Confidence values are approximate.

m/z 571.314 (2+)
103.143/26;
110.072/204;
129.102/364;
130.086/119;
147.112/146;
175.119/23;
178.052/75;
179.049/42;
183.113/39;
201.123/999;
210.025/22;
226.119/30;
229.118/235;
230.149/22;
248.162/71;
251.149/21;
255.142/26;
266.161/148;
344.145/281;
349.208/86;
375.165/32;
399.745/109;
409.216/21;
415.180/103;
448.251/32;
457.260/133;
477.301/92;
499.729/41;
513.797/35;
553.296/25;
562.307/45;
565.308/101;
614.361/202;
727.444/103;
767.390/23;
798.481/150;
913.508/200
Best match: DLN(+0.98)ALHKTTK
Probability: 0.99
Chemical formula: C49H84N14O17
Calculated mass: 1140.6139 Da
Matched intensity: 88%
Cleavages seen: 9 of 9
Taxon: Homo sapiens
Observed mass: 1140.613 Da
Residues the ladder does not order: none
Peak assignments:
103.143/26 <unknown>;
110.072/204 <immonium H>;
129.102/364 <y1-H2O>;
130.086/119 <y1-NH3>;
147.112/146 <y1>;
175.119/23 <unknown>;
178.052/75 <unknown>;
179.049/42 <unknown>;
183.113/39 <unknown>;
201.123/999 <a2>;
210.025/22 <unknown>;
226.119/30 <unknown>;
229.118/235 <b2>;
230.149/22 <y2-H2O>;
248.162/71 <y2>;
251.149/21 <internal-LH>;
255.142/26 <unknown>;
266.161/148 <internal-HK>;
344.145/281 <b3>;
349.208/86 <y3>;
375.165/32 <unknown>;
399.745/109 <y7++>;
409.216/21 <unknown>;
415.180/103 <b4>;
448.251/32 <y8-H2O++>;
457.260/133 <y8++>;
477.301/92 <y4>;
499.729/41 <unknown>;
513.797/35 <y9++>;
553.296/25 <unknown>;
562.307/45 <parent-H2O++>;
565.308/101 <unknown>;
614.361/202 <y5>;
727.444/103 <y6>;
767.390/23 <unknown>;
798.481/150 <y7>;
913.508/200 <y8>

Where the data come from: The sample was sourced from Homo sapiens. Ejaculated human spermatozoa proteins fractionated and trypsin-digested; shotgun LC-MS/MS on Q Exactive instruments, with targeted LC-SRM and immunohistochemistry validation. Sample details: material: ejaculated spermatozoa. Fragmentation by HCD.